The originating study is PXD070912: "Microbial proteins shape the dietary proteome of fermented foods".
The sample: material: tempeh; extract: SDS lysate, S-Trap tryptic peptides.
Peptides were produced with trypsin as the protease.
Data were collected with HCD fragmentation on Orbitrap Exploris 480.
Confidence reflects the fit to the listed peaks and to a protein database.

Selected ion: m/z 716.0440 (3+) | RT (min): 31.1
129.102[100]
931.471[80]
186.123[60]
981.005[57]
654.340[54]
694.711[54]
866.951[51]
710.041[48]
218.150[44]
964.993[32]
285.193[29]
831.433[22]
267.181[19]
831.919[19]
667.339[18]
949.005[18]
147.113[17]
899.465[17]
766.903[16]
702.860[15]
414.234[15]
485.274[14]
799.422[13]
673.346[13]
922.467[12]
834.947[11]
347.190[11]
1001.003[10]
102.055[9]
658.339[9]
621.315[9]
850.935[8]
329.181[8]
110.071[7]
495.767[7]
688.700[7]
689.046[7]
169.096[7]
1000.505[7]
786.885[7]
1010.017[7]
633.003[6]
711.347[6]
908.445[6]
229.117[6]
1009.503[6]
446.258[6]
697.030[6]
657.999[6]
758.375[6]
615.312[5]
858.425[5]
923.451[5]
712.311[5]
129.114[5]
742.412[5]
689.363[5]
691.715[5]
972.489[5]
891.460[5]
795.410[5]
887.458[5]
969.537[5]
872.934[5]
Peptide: GKVEAEKARPM[+15.9949]EETKVEAK
Match probability: 99%
Mods: oxidation on M11; Matched intensity: 85%; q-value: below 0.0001; Observed mass: 2145.110 Da
Assigned peaks:
- y1 +K, 147.113
- y2 +A, 218.150
- y3 +E, 347.190
- y4 +V, 446.258
- y11^2, 667.339
- y12^2 +A, 702.860
- y13^2 +K, 766.903
- y14^2 +E, 831.433
- y15^2 +A, 866.951
- y16^2 +E, 931.471
- y16^3, 621.315
- y17^2 +V, 981.005
- y17^3, 654.340
- b2 +GK, 186.123
- b3 +V, 285.193
- b4 +E, 414.234
- b5 +A, 485.274
- b7 +EK, 742.412
- b9 +AR, 969.537
- b14^2, 786.885
- b15^2 +K, 850.935
- b17^2 +VE, 964.993
- b18^2 +A, 1000.505
- y1-H2O, 129.102
- y3-H2O, 329.181
- y11-H2O^2, 658.339
- y15-CH4SO^2, 834.947
- y15-NH3^2, 858.425
- y16-CH4SO^2, 899.465
- y16-H2O^2, 922.467
- y17-CH4SO^2, 949.005
- y17-NH3^2, 972.489
- b2-NH3, 169.096
- b3-H2O, 267.181
- b16-H2O^2, 891.460
- prec-CH4SO^3, 694.711
- prec-H2O^3, 710.041
- int(VE), 229.117
- Imm-E, 102.055
- Imm-R, 129.114
- b18^2 13C, 1001.003